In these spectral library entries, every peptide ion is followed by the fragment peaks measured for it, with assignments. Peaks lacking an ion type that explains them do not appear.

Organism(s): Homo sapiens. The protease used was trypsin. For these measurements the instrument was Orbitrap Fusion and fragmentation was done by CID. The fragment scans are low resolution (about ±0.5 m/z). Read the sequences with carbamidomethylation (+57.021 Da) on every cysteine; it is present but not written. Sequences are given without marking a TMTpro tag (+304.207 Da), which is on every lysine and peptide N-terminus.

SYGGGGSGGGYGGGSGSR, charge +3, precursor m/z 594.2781
319.22 21 y3
370.89 14 y8²⁺
392.31 13 b1
406.21 16 y4
428.03 21 y10²⁺
463.24 23 y5
483.87 39 b9-H2O²⁺
492.82 34 b9²⁺
512.42 43 b10-H2O²⁺
520.43 33 y6
521.41 53 b10²⁺
528.24 21 y13²⁺
555.38 13 b2
577.28 96 y7
578.22 48 y7 iso1
585.40 81 y15²⁺
588.26 100 prec-H2O³⁺
602.96 18 b11²⁺
631.52 46 b12²⁺
688.57 27 b14²⁺
731.98 37 b15²⁺
740.44 13 y8
797.33 22 y9
854.54 13 y10
870.51 14 b7
911.40 13 y11
927.58 13 b8
1041.49 16 b10
Estimated confidence: 0.99

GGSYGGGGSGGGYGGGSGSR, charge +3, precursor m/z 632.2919
319.14 20 y3
406.24 16 y4
427.67 18 y10²⁺
456.37 17 y11²⁺
463.20 19 y5
499.91 19 y12²⁺
512.31 48 b10-H2O²⁺
520.30 33 y6
549.71 29 b11²⁺
559.33 18 y7-H2O
577.29 93 y7
578.39 100 b12²⁺
660.00 86 b13²⁺
669.43 24 b4
688.43 28 b14²⁺
716.76 41 b15²⁺
740.33 14 y8
745.56 28 b16²⁺
788.99 56 b17²⁺
797.47 35 y9
817.58 17 b18²⁺
854.36 26 y10
911.47 17 y11
Estimated confidence: 0.99

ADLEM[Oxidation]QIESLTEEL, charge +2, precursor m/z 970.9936
491.25 41 y4 or b2
691.34 28 y6
692.27 16 y6 iso1
733.41 24 b4
820.40 37 y7
821.46 22 y7 iso1
880.49 10 b5
933.54 17 y8
934.63 10 y8 iso1
962.07 14 prec-H2O²⁺
1008.52 22 b6
1009.47 17 b6 iso1
1121.60 74 b7
1122.62 47 b7 iso1
1250.65 75 b8
1251.67 63 b8 iso1
1337.70 23 b9 or y11
1450.75 100 y12
1451.75 98 y12 iso1
1551.80 33 b11
1552.79 31 b11 iso1
Estimated confidence: 0.99